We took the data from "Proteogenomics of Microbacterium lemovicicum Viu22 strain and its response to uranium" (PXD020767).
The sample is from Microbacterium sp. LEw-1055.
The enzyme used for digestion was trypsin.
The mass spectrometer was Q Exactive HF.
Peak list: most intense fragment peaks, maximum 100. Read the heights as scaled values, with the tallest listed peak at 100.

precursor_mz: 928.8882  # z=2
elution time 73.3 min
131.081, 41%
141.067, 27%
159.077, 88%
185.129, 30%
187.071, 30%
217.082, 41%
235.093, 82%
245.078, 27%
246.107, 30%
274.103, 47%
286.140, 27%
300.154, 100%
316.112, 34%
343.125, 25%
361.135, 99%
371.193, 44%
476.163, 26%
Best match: LADAVDEASEGSAFDSGTD
Match confidence: 0.60
Runners-up: -
Annotated peaks: {"300.154": "b(3)", "361.135": "y(4)-H2O", "159.077": "int(AS)", "235.093": "y(2)", "274.103": "y(3)-H2O", "371.193": "b(4)", "131.081": "int(AS-CO)", "217.082": "y(2)-H2O", "316.112": "int(DEA)", "185.129": "b(2)", "187.071": "int(AD)", "246.107": "int(SGT)", "245.078": "int(DE)", "141.067": "int(AS-H2O)", "286.140": "int(DAV)", "476.163": "y(5)-H2O"}